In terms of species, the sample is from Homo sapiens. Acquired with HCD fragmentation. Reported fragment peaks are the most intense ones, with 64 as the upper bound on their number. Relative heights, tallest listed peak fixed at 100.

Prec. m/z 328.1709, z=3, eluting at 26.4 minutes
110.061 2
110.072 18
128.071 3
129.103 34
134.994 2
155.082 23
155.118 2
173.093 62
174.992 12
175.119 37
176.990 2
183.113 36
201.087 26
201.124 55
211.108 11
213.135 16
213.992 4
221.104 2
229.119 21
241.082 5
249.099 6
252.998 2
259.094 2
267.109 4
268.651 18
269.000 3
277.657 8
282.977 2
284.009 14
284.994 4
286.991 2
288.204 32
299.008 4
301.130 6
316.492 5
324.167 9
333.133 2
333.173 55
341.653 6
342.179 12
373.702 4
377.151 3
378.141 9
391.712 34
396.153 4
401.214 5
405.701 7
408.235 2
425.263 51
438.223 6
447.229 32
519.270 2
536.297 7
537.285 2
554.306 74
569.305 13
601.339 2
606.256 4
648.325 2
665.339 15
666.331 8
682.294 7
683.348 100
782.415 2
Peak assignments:
175.119	y1 +R
288.204	y2 +L
425.263	y3 +H
213.135	y3²⁺
554.306	y4 +E
277.657	y4²⁺
683.348	y5 +E
342.179	y5²⁺
782.415	y6 +V
391.712	y6²⁺
201.087	b2 +AE
408.235	y3-NH3
536.297	y4-H2O
268.651	y4-H2O²⁺
665.339	y5-H2O
333.173	y5-H2O²⁺
447.229	y7-H2O²⁺
173.093	a2
201.124	internal EV-CO
211.108	internal EV-H2O
229.119	internal EV
241.082	internal EE-H2O
249.099	internal EH-H2O
259.094	internal EE
267.109	internal EH
378.141	internal EEH-H2O
396.153	internal EEH
110.072	Imm-H
Proposed sequence: AEVEEHLR
Estimated probability: 0.99
Modifications: none | Elemental formula: C41H67N13O15 | Calculated mass: 981.4880 Da | Error: +3.0 ppm | Intensity explained: 75% | Bonds covered: 6 of 7 | Precursor neutral mass: 981.491 Da | Stretches of unproven order: A1-E2